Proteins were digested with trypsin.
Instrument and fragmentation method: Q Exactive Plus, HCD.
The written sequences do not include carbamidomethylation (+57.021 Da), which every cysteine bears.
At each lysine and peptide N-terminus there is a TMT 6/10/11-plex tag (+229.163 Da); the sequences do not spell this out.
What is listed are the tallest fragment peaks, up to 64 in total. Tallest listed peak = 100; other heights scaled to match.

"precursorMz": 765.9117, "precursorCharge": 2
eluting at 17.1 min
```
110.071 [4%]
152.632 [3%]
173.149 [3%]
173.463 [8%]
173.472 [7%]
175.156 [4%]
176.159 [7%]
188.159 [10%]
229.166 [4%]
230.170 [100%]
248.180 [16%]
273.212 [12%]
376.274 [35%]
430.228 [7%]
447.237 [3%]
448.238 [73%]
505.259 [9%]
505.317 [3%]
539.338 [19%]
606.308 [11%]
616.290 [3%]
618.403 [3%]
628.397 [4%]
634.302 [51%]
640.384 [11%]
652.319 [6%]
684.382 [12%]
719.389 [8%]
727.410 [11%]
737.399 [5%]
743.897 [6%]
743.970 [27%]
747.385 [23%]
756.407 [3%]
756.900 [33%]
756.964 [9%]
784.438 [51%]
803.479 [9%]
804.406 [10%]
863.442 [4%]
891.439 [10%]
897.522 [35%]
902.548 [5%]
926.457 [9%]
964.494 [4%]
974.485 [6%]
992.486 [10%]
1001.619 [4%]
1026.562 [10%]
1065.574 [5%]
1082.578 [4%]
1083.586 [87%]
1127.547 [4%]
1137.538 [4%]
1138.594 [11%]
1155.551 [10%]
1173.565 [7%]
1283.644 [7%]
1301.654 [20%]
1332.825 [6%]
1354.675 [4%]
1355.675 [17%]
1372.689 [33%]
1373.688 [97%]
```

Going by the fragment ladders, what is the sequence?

Precursor: m/z 765.9117; charge: 2+; neutral mass: 1529.809 Da.

The y ladder begins at 19.018 (water plus a proton) and is read from the C-terminus:
y1 376.274: +357.256 = K(+229.16)
y2 539.338: +163.064 = Y
y3 640.384: +101.046 = T
y4 727.410: +87.026 = S
y5 784.438: +57.028 = G
y6 897.522: +113.084 = L/I
y7 1026.562: +129.040 = E
y8 1083.586: +57.024 = G
Intact peptide (MH+) less the final y ion: 447.23 = a gap that may be A + M(+15.99), or M + S, after taking off the terminal +229.16 (this step gives no order)

The b series goes from the N-terminus, and its starting value is a proton (1.007):
b(n) 448.238: +447.231 = a gap that may be A + M(+15.99), or M + S, after taking off the terminal +229.16 (this step gives no order)
b(n) 505.259: +57.021 = G
b(n) 634.302: +129.043 = E
b(n) 747.385: +113.083 = L/I
b(n) 804.406: +57.021 = G
b(n) 891.439: +87.033 = S
b(n) 992.486: +101.047 = T
b(n) 1155.551: +163.065 = Y
Step from the last b ion to MH+ less water: 357.25 = K(+229.16)

Reading, N- to C-terminus: {447.231}GELGSTYK (unresolved stretches are given as masses). Any L could be I.

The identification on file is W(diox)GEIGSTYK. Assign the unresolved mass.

447.231 = (tmt)-W(diox) (calculated 447.232)
The peptide's calculated mass is 1529.813 Da.

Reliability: 90%
Assignments:
whole tag	230.170
y1	376.274
b1	448.238
b2	505.259
y2	539.338
a3	606.308
b3-H2O	616.290
b3	634.302
y3	640.384
a4	719.389
y4	727.410
b4	747.385
precursor-H2O 2+	756.900
y5	784.438
b5	804.406
a6	863.442
b6	891.439
y6	897.522
a7	964.494
b7	992.486
y7	1026.562
y8-H2O	1065.574
y8	1083.586
a8	1127.547
b8-H2O	1137.538
b8	1155.551